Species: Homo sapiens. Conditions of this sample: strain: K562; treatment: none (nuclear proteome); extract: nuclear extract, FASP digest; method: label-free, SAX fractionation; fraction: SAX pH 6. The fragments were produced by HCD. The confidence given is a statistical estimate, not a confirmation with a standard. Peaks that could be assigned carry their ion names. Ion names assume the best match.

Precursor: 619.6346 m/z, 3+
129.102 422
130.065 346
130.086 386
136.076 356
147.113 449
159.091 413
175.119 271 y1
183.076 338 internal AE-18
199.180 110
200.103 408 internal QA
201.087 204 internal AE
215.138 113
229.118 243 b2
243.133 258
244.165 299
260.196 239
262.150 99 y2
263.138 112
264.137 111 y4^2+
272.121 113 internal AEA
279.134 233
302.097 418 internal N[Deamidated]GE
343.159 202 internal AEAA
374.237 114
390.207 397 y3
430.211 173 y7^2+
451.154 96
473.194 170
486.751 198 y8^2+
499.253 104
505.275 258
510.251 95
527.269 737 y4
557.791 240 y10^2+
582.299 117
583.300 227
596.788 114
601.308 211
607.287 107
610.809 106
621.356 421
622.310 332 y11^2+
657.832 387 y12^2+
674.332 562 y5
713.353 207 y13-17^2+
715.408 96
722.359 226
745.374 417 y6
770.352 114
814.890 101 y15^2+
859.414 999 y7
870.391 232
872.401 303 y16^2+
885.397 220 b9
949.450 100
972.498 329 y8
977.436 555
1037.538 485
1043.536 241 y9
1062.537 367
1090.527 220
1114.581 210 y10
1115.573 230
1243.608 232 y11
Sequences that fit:
#1 LN[Deamidated]GEQAEAAINAFHQSR	0.99
PTMs: deamidation on N2
Chemical formula: C78H121N25O28
Calculated monoisotopic mass: 1855.8813 Da
Error: +0.4 ppm
Intensity explained: 51%
From protein: Ribonucleoprotein PTB-binding 1 (RAVER1, Q8IY67)
Residues: 101-117
Species: Homo sapiens
Precursor neutral mass: 1855.882 Da